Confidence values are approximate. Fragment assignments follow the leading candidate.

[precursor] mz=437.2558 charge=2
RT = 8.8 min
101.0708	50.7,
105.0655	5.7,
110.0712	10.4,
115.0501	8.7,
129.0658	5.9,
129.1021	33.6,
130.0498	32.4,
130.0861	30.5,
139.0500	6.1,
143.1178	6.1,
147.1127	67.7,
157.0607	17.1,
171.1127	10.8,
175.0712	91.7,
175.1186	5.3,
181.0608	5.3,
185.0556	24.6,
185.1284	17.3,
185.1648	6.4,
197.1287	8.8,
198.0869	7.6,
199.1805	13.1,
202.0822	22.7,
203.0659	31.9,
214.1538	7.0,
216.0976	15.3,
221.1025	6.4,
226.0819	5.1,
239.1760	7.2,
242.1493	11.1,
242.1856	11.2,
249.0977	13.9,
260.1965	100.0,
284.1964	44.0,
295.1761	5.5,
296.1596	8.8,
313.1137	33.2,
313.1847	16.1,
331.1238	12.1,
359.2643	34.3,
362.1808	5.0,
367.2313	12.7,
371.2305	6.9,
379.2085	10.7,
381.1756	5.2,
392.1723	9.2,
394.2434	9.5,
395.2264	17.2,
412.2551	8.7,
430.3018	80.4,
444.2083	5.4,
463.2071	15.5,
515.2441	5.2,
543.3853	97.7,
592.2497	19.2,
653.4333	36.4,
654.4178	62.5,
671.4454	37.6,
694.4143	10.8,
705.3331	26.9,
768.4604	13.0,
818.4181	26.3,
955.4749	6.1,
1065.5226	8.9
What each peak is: 101.0708 [immonium Q]; 129.1021 [y1-H2O]; 130.0861 [y1-NH3]; 143.1178 [AV-CO internal]; 147.1127 [y1]; 171.1127 [AV internal]; 175.0712 [a2]; 185.0556 [b2-H2O]; 185.1284 [LA internal]; 198.0869 [SQ-H2O internal]; 203.0659 [b2]; 214.1538 [QL-CO internal]; 216.0976 [SQ internal]; 242.1493 [QL internal]; 242.1856 [y2-H2O]; 260.1965 [y2]; 284.1964 [LAV internal]; 313.1137 [b3-H2O]; 313.1847 [QLA internal]; 331.1238 [b3]; 359.2643 [y3]; 371.2305 [y7-NH3++]; 412.2551 [QLAV internal]; 430.3018 [y4]; 444.2083 [b4]; 515.2441 [b5]; 543.3853 [y5]; 654.4178 [y6-NH3]; 671.4454 [y6]
Assignment: DSQLAVLK (confident, 99%)
PTMs: none
Molecular formula: C38H68N10O13
Theoretical neutral mass: 872.4967 Da
Precursor mass error: +0.4 ppm
Bonds covered: 6 of 7
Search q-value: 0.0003
Probable co-eluting peptide: LLQHLLEAC[Carbamidomethyl]GR (3+), giving 175.1186 [y1]; 392.1723 [y3]; 463.2071 [y4]; 592.2497 [y5]; 705.3331 [y6]; 818.4181 [y7]; 955.4749 [y8]

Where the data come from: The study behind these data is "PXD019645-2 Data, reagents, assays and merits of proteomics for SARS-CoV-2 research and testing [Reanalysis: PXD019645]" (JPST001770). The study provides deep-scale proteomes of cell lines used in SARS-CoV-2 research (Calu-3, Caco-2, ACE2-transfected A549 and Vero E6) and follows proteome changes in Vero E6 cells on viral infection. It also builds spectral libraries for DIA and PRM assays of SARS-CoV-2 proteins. The protease used was trypsin. Instrument of acquisition: Orbitrap Fusion Lumos.